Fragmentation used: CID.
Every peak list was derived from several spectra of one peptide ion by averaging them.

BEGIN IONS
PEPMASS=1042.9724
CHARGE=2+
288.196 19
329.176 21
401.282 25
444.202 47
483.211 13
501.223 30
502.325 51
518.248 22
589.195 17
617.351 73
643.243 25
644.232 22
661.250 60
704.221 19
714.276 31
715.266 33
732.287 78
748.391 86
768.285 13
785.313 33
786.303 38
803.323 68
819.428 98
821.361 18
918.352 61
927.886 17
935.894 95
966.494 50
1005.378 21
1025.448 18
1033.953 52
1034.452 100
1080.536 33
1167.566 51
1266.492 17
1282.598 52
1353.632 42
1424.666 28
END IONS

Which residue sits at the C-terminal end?
R, that is, arginine.

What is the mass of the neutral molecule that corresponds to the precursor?
It comes to 2083.930 Da, via (m/z − 1.00728) × 2.

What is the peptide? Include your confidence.
TLNDGC[Carbamidomethyl]AADSNFAMDTLLR (confidence 99%)

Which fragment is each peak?
288.196 -> y2, 401.282 -> y3, 502.325 -> y4, 617.351 -> y5, 748.391 -> y6, 819.428 -> y7, 966.494 -> y8, 1080.536 -> y9, 1167.566 -> y10, 1282.598 -> y11, 1353.632 -> y12, 1424.666 -> y13, 821.361 -> y15++, 935.894 -> y17++, 329.176 -> b3, 444.202 -> b4, 501.223 -> b5, 661.250 -> b6, 732.287 -> b7, 803.323 -> b8, 918.352 -> b9, 1005.378 -> b10, 1266.492 -> b12, 483.211 -> b5-H2O, 643.243 -> b6-H2O, 644.232 -> b6-NH3, 714.276 -> b7-H2O, 715.266 -> b7-NH3, 785.313 -> b8-H2O, 786.303 -> b8-NH3, 1033.953 -> p-H2O++, 1034.452 -> p-NH3++

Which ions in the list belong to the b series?
b3, b4, b5, b6, b7, b8, b9, b10 and b12.

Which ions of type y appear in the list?
y2, y3, y4, y5, y6, y7, y8, y9, y10, y11, y12, y13, y15 and y17.

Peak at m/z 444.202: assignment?
m/z 444.202 is assigned as b4, that is, the first 4 residues (TLND), charge 1+.

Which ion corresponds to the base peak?
The identity of the m/z 1034.452 peak is p-NH3++: the whole peptide after loss of ammonia.